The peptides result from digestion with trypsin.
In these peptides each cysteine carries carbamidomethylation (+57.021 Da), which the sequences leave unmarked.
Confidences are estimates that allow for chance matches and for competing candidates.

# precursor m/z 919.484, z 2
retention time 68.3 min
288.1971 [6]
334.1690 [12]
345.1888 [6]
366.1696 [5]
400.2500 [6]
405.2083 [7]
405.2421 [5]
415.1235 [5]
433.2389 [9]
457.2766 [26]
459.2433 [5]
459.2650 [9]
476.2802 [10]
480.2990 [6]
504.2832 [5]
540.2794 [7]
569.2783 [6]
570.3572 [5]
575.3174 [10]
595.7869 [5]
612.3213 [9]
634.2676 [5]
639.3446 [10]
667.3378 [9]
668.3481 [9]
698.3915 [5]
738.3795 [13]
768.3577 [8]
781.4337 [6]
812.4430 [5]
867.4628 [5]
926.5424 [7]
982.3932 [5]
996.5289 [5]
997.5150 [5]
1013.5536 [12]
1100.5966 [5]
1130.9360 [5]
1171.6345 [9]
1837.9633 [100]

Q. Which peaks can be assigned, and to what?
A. 400.2500 = y4+ | 457.2766 = y5+ | 570.3572 = y6+ | 926.5424 = y9+ | 1013.5536 = y10+ | 1100.5966 = y11+ | 1171.6345 = y12+ | 433.2389 = b4+ | 504.2832 = b5+ | 667.3378 = b6+ | 738.3795 = b7+ | 996.5289 = y10-NH3+ | 639.3446 = a6+ | 1837.9633 = prec+

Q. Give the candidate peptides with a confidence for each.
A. YGLVAYASSLDQIGPVGK
Posterior probability: 99%

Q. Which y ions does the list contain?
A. y4, y5, y6, y9, y10, y11 and y12.